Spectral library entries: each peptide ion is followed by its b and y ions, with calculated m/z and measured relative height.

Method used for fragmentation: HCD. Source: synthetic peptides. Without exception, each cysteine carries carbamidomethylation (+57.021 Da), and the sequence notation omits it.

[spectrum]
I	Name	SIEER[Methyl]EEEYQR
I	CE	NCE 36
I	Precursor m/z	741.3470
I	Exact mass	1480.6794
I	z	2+
m/z;Int.;Ion
175.119;60.99;y1
201.123;32.01;b2
303.178;10.00;y2
330.166;12.00;b3
459.209;2.00;b4
466.241;35.01;y3
512.246;39.99;y7^2
576.768;100.00;y8^2
595.283;25.00;y4
629.325;3.00;b5
641.289;4.00;y9^2
724.326;28.00;y5
758.368;7.00;b6
853.369;46.00;y6
887.411;24.00;b7
1016.453;60.99;b8
1179.516;23.00;b9
1307.575;22.00;b10

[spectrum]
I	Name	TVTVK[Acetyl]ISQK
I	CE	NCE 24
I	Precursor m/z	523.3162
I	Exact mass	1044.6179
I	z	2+
m/z;Int.;Ion
147.113;4.00;y1
201.123;48.00;b2
275.171;2.00;y2
302.171;8.00;b3
323.200;1.00;y5^2
362.203;9.00;y3
372.734;2.00;y6^2
401.239;1.00;b4
423.258;31.01;y7^2
472.792;2.00;y8^2
475.287;8.00;y4
571.345;2.00;b5
645.393;23.00;y5
684.429;1.00;b6
744.461;14.00;y6
845.509;100.00;y7

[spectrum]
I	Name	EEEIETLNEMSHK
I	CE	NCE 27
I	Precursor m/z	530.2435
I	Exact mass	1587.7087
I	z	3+
m/z;Int.;Ion
147.113;4.00;y1
259.092;8.00;b2
284.172;4.00;y2
316.147;1.00;y5^2
371.204;8.00;y3
373.169;11.00;y6^2
388.135;3.00;b3
429.711;16.00;y7^2
480.234;48.00;y8^2
501.219;2.00;b4
502.244;12.00;y4
544.756;100.00;y9^2
601.298;52.00;y10^2
630.262;2.00;b5
631.287;12.00;y5
665.819;34.01;y11^2
730.340;4.00;y12^2
731.309;3.00;b6
745.330;35.01;y6
858.414;12.00;y7
959.461;13.00;y8
1088.504;7.00;y9

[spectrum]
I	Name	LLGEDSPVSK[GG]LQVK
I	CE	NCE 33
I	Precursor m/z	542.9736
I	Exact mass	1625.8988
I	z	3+
m/z;Int.;Ion
147.113;18.99;y1
227.175;30.00;b2
246.181;17.00;y2
284.197;3.00;b3
374.240;14.00;y3
408.751;6.00;y6^2
458.285;2.00;y7^2
487.324;28.00;y4
506.811;73.00;y8^2
528.266;1.00;b5
550.327;18.01;y9^2
607.841;6.00;y10^2
615.298;10.00;b6
672.362;5.00;y11^2
700.873;29.00;y12^2
712.351;2.00;b7
729.462;20.00;y5
757.415;14.00;y13^2
811.420;2.00;b8
816.494;100.00;y6
915.562;26.00;y7
1012.615;89.01;y8
1099.647;16.00;y9
1140.589;2.00;b10
1214.674;13.00;y10

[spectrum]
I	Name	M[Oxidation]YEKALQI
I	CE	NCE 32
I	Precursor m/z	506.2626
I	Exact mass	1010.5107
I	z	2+
m/z;Int.;Ion
132.102;91.99;y1
260.160;50.00;y2
311.106;62.01;b2
373.245;8.00;y3
376.686;17.00;b6^2
440.149;48.00;b3
440.715;6.00;b7^2
568.244;18.99;b4
572.377;16.00;y5
639.281;100.00;b5
701.419;39.99;y6
752.365;85.99;b6
864.483;14.00;y7
880.423;30.00;b7

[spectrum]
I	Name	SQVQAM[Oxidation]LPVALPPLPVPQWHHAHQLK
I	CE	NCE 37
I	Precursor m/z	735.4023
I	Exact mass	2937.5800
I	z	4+
m/z;Int.;Ion
147.113;16.00;y1
216.098;48.00;b2
260.197;11.00;y2
315.166;11.00;b3
367.209;5.00;y6^2
388.255;9.00;y3
435.738;4.00;y7^2
443.225;7.00;b4
514.262;18.01;b5
525.314;23.00;y4
528.778;3.00;y8^2
595.662;36.01;y15^3
596.352;35.01;y5
641.334;100.00;y10^2
661.297;27.00;b6
690.868;6.00;y11^2
733.410;27.00;y6
739.394;46.00;y12^2
774.381;54.98;b7
795.936;14.00;y13^2
844.463;18.99;y14^2
870.469;17.00;y7
892.989;77.98;y15^2
970.503;7.00;b9
1041.540;15.00;b10
1056.549;13.00;y8
1154.624;5.00;b11
1281.660;46.00;y10
1477.781;21.00;y12

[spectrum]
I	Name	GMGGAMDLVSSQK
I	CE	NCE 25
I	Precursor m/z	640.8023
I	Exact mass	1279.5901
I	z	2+
m/z;Int.;Ion
147.113;6.00;y1
189.069;25.00;b2
246.091;11.00;b3
275.171;4.00;y2
303.112;8.00;b4
362.203;15.00;y3
374.149;18.01;b5
449.235;54.98;y4
454.231;6.00;y8^2
489.750;2.00;y9^2
505.190;8.00;b6
518.261;1.00;y10^2
546.771;20.00;y11^2
548.304;25.00;y5
612.292;10.00;y12^2
620.217;5.00;b7
661.388;23.00;y6
733.301;6.00;b8
776.415;60.99;y7
832.369;8.00;b9
907.455;74.02;y8
919.401;2.00;b10
978.492;24.00;y9
1035.514;21.00;y10
1092.535;100.00;y11
1134.492;2.00;b12

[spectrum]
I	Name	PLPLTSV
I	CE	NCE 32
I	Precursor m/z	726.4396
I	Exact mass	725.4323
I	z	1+
m/z;Int.;Ion
205.118;3.00;y2
211.144;49.00;b2
306.166;20.00;y3
308.197;15.00;b3
419.250;3.00;y4
421.281;10.00;b4
516.303;100.00;y5
522.329;7.00;b5
609.361;3.00;b6
629.387;7.00;y6

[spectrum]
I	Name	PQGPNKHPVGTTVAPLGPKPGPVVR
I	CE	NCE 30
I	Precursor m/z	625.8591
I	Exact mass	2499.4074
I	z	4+
m/z;Int.;Ion
175.119;13.33;y1
226.119;46.66;b2
283.140;10.00;b3
380.193;10.00;b4
428.725;13.33;b8^2
453.780;10.00;y9^2
478.259;30.00;b9^2
506.770;6.67;b10^2
558.848;30.00;y11^2
581.349;56.69;y18^3
594.367;20.00;y12^2
607.817;6.67;b12^2
622.331;26.66;b6
624.383;60.01;y6
643.901;10.00;y13^2
657.352;10.00;b13^2
692.870;30.00;b14^2
694.425;16.66;y14^2
740.099;6.67;y22^3
744.948;13.33;y15^2
759.106;76.66;y23^3
773.459;100.00;y16^2
797.939;6.67;b16^2
801.792;6.67;y24^3
822.993;13.33;y17^2
826.449;10.00;b17^2
849.531;13.33;y8
871.520;50.00;y18^2
906.552;13.33;y9
940.049;10.00;y19^2
1116.689;23.33;y11
1187.726;6.67;y12